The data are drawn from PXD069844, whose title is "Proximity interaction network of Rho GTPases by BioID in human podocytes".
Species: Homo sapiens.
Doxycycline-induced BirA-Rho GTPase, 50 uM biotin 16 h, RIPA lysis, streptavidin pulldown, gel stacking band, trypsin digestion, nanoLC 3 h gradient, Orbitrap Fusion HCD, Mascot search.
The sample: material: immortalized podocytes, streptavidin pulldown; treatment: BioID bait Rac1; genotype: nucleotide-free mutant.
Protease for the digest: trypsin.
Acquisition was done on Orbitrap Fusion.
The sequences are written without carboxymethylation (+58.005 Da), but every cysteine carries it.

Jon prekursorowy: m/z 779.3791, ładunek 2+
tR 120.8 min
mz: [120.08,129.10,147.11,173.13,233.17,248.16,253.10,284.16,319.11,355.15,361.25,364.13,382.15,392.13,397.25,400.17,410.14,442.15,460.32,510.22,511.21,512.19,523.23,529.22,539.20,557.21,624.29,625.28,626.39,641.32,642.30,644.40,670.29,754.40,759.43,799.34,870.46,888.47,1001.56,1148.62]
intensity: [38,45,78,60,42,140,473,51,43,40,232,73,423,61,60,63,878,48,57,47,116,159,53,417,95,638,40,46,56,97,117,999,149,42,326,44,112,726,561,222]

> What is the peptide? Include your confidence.
FETFCLDPSLVTK
Posterior probability: 98%

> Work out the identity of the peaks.
y(1) +K	147.11
y(2) +T	248.16
y(4) +LV	460.32
y(6) +PS	644.40
y(7) +D	759.43
b(6)	799.34
y(1)-H2O	129.10
y(6)-H2O	626.39
internal TFC-H2O	392.13
internal PSLV	397.25
internal TFC	410.14
internal TFCL	523.23
Imm-F	120.08